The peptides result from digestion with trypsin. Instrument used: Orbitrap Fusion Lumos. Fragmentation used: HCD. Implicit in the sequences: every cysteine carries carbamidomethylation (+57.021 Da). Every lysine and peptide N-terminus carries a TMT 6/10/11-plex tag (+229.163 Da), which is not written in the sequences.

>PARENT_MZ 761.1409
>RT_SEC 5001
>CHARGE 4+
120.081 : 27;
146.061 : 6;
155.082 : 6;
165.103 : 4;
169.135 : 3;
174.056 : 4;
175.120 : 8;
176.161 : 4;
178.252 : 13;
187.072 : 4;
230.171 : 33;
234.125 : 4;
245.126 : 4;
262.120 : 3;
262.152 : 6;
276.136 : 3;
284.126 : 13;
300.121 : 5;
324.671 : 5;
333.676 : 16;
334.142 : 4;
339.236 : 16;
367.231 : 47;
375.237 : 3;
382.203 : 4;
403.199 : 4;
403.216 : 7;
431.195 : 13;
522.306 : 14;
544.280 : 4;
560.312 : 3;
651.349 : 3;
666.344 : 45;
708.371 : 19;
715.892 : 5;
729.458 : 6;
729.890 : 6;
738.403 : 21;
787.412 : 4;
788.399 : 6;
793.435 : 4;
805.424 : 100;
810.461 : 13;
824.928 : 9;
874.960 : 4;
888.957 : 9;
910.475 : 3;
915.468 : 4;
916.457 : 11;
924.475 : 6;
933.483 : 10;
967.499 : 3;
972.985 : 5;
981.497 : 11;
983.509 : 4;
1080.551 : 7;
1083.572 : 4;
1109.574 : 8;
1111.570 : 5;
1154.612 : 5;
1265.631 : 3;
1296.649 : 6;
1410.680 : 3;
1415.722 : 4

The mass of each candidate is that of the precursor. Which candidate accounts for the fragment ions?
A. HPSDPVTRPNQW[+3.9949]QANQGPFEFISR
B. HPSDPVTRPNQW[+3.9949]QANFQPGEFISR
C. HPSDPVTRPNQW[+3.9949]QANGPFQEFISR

The answer is B. Matched fragment ions of the b and y series: 17 for A, 21 for B and 17 for C.

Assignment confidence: very likely
Labelled peaks:
- 120.081: imm F
- 155.082: int(PG)
- 175.120: y1
- 187.072: int(GE)
- 230.171: whole tag
- 234.125: int(NF-CO)
- 245.126: y2-NH3
- 262.120: int(NF)
- 262.152: y2
- 276.136: int(FQ)
- 284.126: int(PGE)
- 300.121: int(PSD)
- 324.671: b4-H2O(2+)
- 333.676: b4(2+)
- 334.142: int(GEF)
- 339.236: a1
- 367.231: b1
- 375.237: y3
- 382.203: b5(2+)
- 403.216: y7(2+)
- 431.195: int(PGEF)
- 522.306: y4
- 544.280: int(PGEFI)
- 560.312: b8(2+)
- 651.349: y5
- 666.344: b4
- 708.371: y6
- 729.890: b11(2+)
- 787.412: y7-H2O
- 788.399: y7-NH3
- 805.424: y7
- 824.928: b12(2+)
- 888.957: b13(2+)
- 915.468: y8-H2O
- 916.457: y8-NH3
- 924.475: b14(2+)
- 933.483: y8
- 972.985: b15-NH3(2+)
- 981.497: b15(2+)
- 1080.551: y9
- 1265.631: y11